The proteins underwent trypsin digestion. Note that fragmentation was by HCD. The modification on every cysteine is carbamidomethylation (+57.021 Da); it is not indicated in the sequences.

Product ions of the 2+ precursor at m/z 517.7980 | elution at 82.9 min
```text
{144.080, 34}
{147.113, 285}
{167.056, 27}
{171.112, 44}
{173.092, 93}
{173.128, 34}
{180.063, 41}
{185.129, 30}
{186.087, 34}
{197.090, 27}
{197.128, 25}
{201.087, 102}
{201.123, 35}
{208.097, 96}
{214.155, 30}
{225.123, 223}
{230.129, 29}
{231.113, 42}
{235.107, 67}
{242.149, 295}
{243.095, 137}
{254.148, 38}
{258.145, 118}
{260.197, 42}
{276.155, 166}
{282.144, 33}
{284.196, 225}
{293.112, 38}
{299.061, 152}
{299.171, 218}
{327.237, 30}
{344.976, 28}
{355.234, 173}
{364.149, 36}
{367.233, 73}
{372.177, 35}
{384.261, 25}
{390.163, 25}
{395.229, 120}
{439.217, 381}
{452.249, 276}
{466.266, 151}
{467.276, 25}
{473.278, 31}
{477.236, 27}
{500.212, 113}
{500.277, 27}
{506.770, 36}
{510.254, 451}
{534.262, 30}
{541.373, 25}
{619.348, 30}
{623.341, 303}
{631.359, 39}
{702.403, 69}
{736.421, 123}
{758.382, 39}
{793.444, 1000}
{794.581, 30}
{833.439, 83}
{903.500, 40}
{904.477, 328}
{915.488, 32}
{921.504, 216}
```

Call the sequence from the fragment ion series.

The precursor at m/z 517.7980, charge 2+, has a neutral mass of 1033.581 Da.

y ladder, starting at 19.018 for water plus a proton, read from the C-terminus:
y1 147.113: +128.095 = K
y2 276.155: +129.042 = E
y3 439.217: +163.062 = Y
y4 510.254: +71.037 = A
y5 623.341: +113.087 = L/I
y6 736.421: +113.080 = L/I
y7 793.444: +57.023 = G
y8 921.504: +128.060 = Q
MH+ minus the last y ion: 113.08 = L/I

b series read N-terminus first; origin at a proton (1.007):
b2 242.149: +241.142 = a gap, perhaps L/I + Q
b3 299.171: +57.022 = G

The matching sequence is IQGLLAYEK, which has a calculated mass of 1033.581 Da. The steps do not tell L from I, so the letters chosen there are not shown by the ladders.

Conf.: secure
Annotation: 793.444 y7 | 510.254 y4 | 439.217 y3 | 904.477 y8-NH3 | 623.341 y5 | 242.149 b2 | 147.113 y1 | 452.249 y8-H2O++ | 284.196 int(GLL) | 225.123 b2-NH3 | 299.171 b3 | 921.504 y8 | 355.234 int(GLLA) | 276.155 y2 | 736.421 y6 | 395.229 b4-NH3 | 258.145 y2-H2O | 235.107 int(AY) | 171.112 int(GL) | 903.500 y8-H2O | 293.112 int(YE) | 364.149 int(AYE) | 186.087 int(QG) | 282.144 b3-NH3 | 214.155 a2 | 185.129 int(LA) | 477.236 int(LAYE)